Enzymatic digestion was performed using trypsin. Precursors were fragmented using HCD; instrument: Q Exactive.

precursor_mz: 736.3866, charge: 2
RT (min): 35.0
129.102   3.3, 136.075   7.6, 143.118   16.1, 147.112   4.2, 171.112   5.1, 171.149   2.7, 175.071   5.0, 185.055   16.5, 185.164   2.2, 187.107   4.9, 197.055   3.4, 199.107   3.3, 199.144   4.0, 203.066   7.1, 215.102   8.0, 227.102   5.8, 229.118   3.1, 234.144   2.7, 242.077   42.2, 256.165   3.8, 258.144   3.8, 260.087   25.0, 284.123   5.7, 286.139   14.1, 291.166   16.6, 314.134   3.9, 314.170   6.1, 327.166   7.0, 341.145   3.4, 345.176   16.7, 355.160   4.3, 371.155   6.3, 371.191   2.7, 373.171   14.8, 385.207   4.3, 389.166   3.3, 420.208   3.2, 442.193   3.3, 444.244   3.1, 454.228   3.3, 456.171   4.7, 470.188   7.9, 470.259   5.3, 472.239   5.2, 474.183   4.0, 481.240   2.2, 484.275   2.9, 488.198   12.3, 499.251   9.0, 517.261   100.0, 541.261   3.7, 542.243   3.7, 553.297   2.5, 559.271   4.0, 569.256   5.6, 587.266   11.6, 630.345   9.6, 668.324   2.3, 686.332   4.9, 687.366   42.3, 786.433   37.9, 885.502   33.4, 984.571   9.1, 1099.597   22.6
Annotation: 147.112 y1, 234.144 y2, 291.166 y3, 420.208 y4, 517.261 y5, 630.345 y6, 687.366 y7, 786.433 y8, 885.502 y9, 984.571 y10, 1099.597 y11, 203.066 b2, 260.087 b3, 373.171 b4, 488.198 b5, 587.266 b6, 686.332 b7, 129.102 y1-H2O, 499.251 y5-H2O, 385.207 y8-NH3 2+, 484.275 y10-NH3 2+, 185.055 b2-H2O, 242.077 b3-H2O, 355.160 b4-H2O, 470.188 b5-H2O, 569.256 b6-H2O, 668.324 b7-H2O, 175.071 a2, 345.176 a4, 559.271 a6, 143.118 internal-GI-CO, 171.112 internal-GI, 171.149 internal-VV-CO, 187.107 internal-DV-CO, 199.107 internal-PE-CO, 199.144 internal-VV, 215.102 internal-DV, 227.102 internal-PE, 229.118 internal-ID, 256.165 internal-VVG, 258.144 internal-SGI, 284.123 internal-PEG, 286.139 internal-GID, 314.170 internal-DVV, 371.155 internal-PEGS
Ranking:
1. DSGIDVVVGLPEGSK (almost certain)
Chemical formula: C63H106N16O24
Explained intensity: 89%
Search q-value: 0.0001
Species: Acetivibrio thermocellus
Observed mass: 1470.759 Da
Order taken from the database: D1-S2